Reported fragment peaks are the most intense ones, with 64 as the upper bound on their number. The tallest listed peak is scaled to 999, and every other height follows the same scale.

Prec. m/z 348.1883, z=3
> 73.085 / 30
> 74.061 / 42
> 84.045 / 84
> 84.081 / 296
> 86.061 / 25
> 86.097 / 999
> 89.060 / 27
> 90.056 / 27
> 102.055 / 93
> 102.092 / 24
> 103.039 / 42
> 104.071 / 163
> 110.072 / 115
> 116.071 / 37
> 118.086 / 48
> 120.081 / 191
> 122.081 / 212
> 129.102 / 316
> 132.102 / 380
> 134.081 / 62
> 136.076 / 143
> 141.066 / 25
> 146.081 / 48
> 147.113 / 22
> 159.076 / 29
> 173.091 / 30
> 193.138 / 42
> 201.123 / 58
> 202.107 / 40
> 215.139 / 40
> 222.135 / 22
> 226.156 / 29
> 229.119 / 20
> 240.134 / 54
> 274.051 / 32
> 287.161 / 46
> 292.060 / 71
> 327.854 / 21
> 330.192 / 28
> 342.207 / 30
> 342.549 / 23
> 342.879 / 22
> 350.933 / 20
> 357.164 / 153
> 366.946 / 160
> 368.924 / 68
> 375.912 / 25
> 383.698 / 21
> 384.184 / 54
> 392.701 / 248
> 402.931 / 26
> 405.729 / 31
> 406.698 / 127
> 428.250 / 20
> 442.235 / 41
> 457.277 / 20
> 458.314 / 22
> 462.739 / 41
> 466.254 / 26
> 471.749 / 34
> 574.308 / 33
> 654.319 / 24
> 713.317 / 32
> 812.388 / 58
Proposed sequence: KESSHSGVVL
How sure: 90%
Other candidates: none
Calculated mass: 1041.5455 Da
Precursor mass error: -2.3 ppm
Bond coverage: 4 of 9
Organism: Homo sapiens
Stretches of unproven order: K1-S3, S4-G7
Peak labels: 84.045 immonium E-18; 84.081 immonium K-17; 86.097 immonium L/I; 102.055 immonium E; 110.072 immonium H; 132.102 y1; 173.091 b3^2; 240.134 b2-18; 357.164 b7^2; 406.698 b8^2; 713.317 b7; 812.388 b8

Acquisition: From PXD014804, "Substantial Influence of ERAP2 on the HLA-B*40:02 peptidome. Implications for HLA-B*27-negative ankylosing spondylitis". The sample was sourced from Homo sapiens. The sample: strain: HMy2.C1R transfected with HLA-B*40:02; material: B lymphoblastoid cells; extract: HLA class I-bound peptides (W6/32 immunoaffinity, acid elution). Enzyme: none (no digestion step). Note that the data were acquired on Q Exactive with HCD fragmentation.